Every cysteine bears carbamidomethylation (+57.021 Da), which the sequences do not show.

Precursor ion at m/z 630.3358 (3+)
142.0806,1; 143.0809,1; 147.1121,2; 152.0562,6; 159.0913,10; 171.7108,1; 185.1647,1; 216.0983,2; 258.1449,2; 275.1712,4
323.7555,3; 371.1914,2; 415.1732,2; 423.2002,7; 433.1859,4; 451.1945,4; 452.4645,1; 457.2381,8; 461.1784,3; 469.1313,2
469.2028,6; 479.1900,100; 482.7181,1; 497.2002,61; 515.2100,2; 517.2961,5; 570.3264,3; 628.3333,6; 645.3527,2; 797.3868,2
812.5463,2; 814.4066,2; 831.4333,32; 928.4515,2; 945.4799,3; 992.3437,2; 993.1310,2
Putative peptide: NTQLLFNNIWQLEQK
Confidence: 99%
Matched intensity: 28%
Protein: Ribosome biogenesis regulatory protein homolog (rrsr-1, Q9XVT0)
Position in protein: 44-58
Measured neutral mass: 1887.986 Da
Ion assignments:
b7	831.4333
imm W	159.0913
b4	457.2381
y5-NH3	628.3333
y4	517.2961
y2	275.1712
b8	945.4799
b5	570.3264
b7-NH3	814.4066
y1	147.1121
b2	216.0983
y2-NH3	258.1449
b8-NH3	928.4515
y5	645.3527
internal QLE	371.1914

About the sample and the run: Taxonomy: Caenorhabditis elegans. Experimental condition: material: whole worm lysate, RNA bait pulldown; time: gravid adult; medium: NGM plates with E. coli HB101. The proteins underwent trypsin digestion. Source instrument: Q Exactive. Processing: isotope clusters collapsed and converted to charge 1; other peaks left as measured.